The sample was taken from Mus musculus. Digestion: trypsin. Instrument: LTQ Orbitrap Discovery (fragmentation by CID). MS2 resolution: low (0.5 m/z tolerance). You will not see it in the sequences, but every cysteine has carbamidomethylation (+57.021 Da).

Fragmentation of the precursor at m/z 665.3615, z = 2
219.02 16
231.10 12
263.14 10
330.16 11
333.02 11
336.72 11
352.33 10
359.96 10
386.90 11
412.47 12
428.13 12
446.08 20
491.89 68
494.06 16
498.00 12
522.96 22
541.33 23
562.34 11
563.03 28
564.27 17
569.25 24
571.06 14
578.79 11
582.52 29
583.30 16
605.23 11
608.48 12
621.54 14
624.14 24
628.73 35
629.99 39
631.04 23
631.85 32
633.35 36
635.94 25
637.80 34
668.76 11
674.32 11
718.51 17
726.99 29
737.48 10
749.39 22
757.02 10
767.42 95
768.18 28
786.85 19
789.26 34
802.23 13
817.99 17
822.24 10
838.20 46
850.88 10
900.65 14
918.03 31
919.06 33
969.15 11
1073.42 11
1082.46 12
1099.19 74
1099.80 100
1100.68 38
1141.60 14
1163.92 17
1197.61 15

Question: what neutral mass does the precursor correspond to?
The m/z less the proton mass (1.00728), all multiplied by 2, is 1328.708 Da.

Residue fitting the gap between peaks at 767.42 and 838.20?
Observed 70.78, residue mass 71.04, matched to alanine (A).

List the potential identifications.
* IKVAELLANM[Oxidation]PD, almost certain, 98%

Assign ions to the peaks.
231.10 [y2]; 359.96 [y3-H2O]; 491.89 [y4]; 563.03 [y5]; 749.39 [b7-H2O]; 767.42 [b7]; 789.26 [y7]; 838.20 [b8]; 918.03 [y8]; 1082.46 [b10-NH3]

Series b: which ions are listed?
b7 and b8.